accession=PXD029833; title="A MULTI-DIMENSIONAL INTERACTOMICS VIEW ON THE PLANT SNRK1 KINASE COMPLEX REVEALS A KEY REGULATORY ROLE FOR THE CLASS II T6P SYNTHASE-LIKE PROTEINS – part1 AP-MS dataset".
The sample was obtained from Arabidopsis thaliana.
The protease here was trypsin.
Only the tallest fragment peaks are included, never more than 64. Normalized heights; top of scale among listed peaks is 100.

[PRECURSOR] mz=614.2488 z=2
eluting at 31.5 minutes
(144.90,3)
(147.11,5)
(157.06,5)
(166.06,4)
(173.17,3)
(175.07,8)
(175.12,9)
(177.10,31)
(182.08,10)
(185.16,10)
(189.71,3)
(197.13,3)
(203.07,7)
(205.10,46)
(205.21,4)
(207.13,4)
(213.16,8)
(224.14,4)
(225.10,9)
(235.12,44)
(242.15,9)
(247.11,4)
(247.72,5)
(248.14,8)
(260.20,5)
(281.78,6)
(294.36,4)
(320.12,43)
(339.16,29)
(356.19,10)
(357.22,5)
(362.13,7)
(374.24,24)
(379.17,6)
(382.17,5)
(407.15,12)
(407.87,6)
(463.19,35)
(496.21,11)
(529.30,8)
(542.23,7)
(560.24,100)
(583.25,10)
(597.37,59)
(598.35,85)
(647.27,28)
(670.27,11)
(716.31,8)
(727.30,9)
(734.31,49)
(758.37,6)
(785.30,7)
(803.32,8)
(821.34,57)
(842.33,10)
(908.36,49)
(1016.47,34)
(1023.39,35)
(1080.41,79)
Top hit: FGDSSSSPHSGY (prob. 99%)
Calculated mass: 1226.4840 Da; Error: -0.8 ppm; Share of listed intensity explained: 56%; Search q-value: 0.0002; Neutral mass: 1226.483 Da; Stretches of unproven order: H9-G11
Peak labels: {"560.24": "y5+", "1080.41": "y11+", "821.34": "y8+", "908.36": "y9+", "734.31": "y7+", "205.10": "b2+", "320.12": "b3+", "463.19": "y4+", "1023.39": "y10+", "177.10": "a2+", "647.27": "y6+", "407.15": "b4+", "182.08": "y1+", "225.10": "HS internal", "175.07": "SS internal", "716.31": "y7-H2O+", "803.32": "y8-H2O+", "203.07": "DS internal", "542.23": "y5-H2O+", "157.06": "SS-H2O internal"}